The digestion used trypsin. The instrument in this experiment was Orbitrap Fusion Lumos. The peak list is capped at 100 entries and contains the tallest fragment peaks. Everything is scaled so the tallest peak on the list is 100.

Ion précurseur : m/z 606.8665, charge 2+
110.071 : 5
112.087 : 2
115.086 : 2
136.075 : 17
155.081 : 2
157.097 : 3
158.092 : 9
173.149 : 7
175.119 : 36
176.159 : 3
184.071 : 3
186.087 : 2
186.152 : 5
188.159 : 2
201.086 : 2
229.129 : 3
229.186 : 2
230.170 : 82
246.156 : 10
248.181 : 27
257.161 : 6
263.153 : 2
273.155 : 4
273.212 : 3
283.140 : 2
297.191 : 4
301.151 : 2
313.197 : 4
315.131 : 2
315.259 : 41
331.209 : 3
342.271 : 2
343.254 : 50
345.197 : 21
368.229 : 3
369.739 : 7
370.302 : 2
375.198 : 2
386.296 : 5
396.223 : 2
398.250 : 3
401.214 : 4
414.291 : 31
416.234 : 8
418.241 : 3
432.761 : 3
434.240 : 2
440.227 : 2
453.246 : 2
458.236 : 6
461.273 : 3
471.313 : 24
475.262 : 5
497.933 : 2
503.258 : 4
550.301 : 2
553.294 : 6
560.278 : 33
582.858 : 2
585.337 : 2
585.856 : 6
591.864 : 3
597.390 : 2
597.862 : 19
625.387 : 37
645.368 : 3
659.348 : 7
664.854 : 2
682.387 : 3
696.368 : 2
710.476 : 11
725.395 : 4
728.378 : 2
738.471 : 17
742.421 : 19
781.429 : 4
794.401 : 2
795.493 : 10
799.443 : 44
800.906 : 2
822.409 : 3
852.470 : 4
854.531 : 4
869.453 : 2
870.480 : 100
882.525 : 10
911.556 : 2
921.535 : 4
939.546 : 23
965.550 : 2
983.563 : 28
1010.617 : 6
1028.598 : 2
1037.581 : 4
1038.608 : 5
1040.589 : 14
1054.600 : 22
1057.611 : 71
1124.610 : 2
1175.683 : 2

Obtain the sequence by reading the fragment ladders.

Converting the precursor at m/z 606.8665 (2+) to neutral mass gives 1211.718 Da.

Here is the y series, read from the C-terminus and starting from water plus a proton (19.018):
y1 175.119: +156.101 = R
y? 331.209: +156.090 = possibly R, or G + V
y? 418.241: +87.032 = S
y? 475.262: +57.021 = G
y? 645.368: +170.106 = possibly A + V, or G + L/I
y? 742.421: +97.053 = P
y? 799.443: +57.022 = G
y? 870.480: +71.037 = A
From the last y ion to the intact peptide (MH+): 342.25 = L/I with the terminal +229.16

Starting from a proton (1.007), the b series reads from the N-terminus:
b1 343.254: +342.247 = L/I with the terminal +229.16
b2 414.291: +71.037 = A
b3 471.313: +57.022 = G
b5 625.387: +154.074 = possibly G + P
b6 738.471: +113.084 = L/I
b7 795.493: +57.022 = G
b8 882.525: +87.032 = S
b9 939.546: +57.021 = G
b10 1038.608: +99.062 = V
Mass difference, last b ion to MH+ minus H2O: 156.11 = R

The complement of y 645.368 lies 57.02 from b 625.387: G

matched_peptide = (+229.16)-IAGPGLGSGVR; calculated_mass = 1211.719 Da. Telling L from I takes more than these masses.

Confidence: 99%
Labelled peaks:
mz,ion
175.12,y1
331.21,y3
418.24,y4
475.26,y5
645.37,y7
742.42,y8
799.44,y9
870.48,y10
343.25,b1
414.29,b2
471.31,b3
625.39,b5
738.47,b6
795.49,b7
882.53,b8
939.55,b9
1038.61,b10
158.09,y1-NH3
257.16,y2-NH3
313.20,y3-H2O
401.21,y4-NH3
458.24,y5-NH3
229.13,y5-H2O^2
725.40,y8-NH3
781.43,y9-H2O
852.47,y10-H2O
921.54,b9-H2O
315.26,a1
386.30,a2
597.39,a5
710.48,a6
854.53,a8
911.56,a9
1010.62,a10
597.86,p-H2O^2
155.08,internal-GP
157.10,internal-GV
283.14,internal-AGPG
301.15,internal-GSGV
112.09,immonium R-NH3
230.17,cleaved tag